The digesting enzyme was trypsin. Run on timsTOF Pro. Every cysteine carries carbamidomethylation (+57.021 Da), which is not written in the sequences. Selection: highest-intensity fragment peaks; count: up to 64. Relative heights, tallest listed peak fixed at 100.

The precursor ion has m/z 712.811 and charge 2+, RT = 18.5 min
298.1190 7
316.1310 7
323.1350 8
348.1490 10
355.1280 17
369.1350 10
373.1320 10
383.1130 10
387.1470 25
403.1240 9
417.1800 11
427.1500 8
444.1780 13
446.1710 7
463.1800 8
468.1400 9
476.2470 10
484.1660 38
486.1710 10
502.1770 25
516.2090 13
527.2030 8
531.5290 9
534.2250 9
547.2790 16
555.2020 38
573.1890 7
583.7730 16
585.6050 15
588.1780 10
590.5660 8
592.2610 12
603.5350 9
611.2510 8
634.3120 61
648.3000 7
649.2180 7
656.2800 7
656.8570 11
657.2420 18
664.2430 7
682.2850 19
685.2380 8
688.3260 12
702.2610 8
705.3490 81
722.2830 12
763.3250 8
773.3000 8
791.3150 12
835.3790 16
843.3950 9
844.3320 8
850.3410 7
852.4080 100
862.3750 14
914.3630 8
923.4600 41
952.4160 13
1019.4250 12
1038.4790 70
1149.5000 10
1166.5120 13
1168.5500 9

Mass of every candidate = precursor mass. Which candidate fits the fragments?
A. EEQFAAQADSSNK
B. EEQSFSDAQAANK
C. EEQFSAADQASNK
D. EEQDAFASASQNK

The answer is D, EEQDAFASASQNK. Matched ions (b and y): 5 for A, 4 for B, 7 for C and 12 for D.

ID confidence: 99%
Explained peaks: {"369.1350": "b3-H2O", "373.1320": "int(EQD)", "387.1470": "b3", "476.2470": "y4", "484.1660": "b4-H2O", "502.1770": "b4", "547.2790": "y5", "555.2020": "b5-H2O", "583.7730": "y11++", "634.3120": "y6", "648.3000": "y12++", "688.3260": "y7-NH3", "702.2610": "b6-H2O", "705.3490": "y7", "763.3250": "a7", "773.3000": "b7-H2O", "791.3150": "b7", "835.3790": "y8-NH3", "852.4080": "y8", "923.4600": "y9", "1038.4790": "y10", "1149.5000": "y11-NH3"}